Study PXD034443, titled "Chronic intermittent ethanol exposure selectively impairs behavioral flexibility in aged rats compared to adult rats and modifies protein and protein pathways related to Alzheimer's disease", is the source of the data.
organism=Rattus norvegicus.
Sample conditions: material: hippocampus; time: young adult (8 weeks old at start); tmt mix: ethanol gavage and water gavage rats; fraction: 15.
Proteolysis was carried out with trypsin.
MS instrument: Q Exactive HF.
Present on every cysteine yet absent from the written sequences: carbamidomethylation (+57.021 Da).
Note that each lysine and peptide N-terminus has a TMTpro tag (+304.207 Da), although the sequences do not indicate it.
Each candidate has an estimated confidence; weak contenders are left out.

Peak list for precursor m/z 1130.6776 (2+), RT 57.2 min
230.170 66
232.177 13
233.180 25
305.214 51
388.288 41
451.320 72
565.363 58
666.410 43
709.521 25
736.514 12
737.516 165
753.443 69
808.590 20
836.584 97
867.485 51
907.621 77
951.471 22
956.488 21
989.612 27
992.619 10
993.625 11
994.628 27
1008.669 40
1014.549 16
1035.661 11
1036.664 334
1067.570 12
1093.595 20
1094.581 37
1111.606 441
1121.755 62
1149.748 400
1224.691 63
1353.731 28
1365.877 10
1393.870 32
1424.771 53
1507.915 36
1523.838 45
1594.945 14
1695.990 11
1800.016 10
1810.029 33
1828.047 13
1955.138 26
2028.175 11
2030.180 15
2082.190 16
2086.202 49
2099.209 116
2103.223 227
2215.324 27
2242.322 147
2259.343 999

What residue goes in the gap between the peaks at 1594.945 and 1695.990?
They sit 101.045 apart, and that matches threonine (T) (residue mass 101.048).

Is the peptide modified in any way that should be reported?
No, none to report.

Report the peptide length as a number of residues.
It contains 12 residues.

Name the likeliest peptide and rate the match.
KVAEIPFNSTNK [secure]

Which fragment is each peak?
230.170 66 n/a
232.177 13 n/a
233.180 25 n/a
305.214 51 whole tag
388.288 41 n/a
451.320 72 y1
565.363 58 y2
666.410 43 y3
709.521 25 a1
736.514 12 n/a
737.516 165 b1
753.443 69 y4
808.590 20 a2
836.584 97 b2
867.485 51 y5
907.621 77 b3
951.471 22 n/a
956.488 21 n/a
989.612 27 n/a
992.619 10 n/a
993.625 11 n/a
994.628 27 n/a
1008.669 40 a4
1014.549 16 y6
1035.661 11 n/a
1036.664 334 b4
1067.570 12 n/a
1093.595 20 y7-H2O
1094.581 37 y7-NH3
1111.606 441 y7
1121.755 62 a5
1149.748 400 b5
1224.691 63 y8
1353.731 28 y9
1365.877 10 a7
1393.870 32 b7
1424.771 53 y10
1507.915 36 b8
1523.838 45 y11
1594.945 14 b9
1695.990 11 b10
1800.016 10 n/a
1810.029 33 b11
1828.047 13 n/a
1955.138 26 n/a
2028.175 11 n/a
2030.180 15 n/a
2082.190 16 n/a
2086.202 49 n/a
2099.209 116 n/a
2103.223 227 n/a
2215.324 27 n/a
2242.322 147 n/a
2259.343 999 n/a

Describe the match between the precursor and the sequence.
The m/z should be 1130.6777 in theory, so the error is -0.1 ppm.

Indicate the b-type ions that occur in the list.
b1, b2, b3, b4, b5, b7, b8, b9, b10 and b11.

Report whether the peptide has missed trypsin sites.
Cleavage did not occur after K1; the total is 1.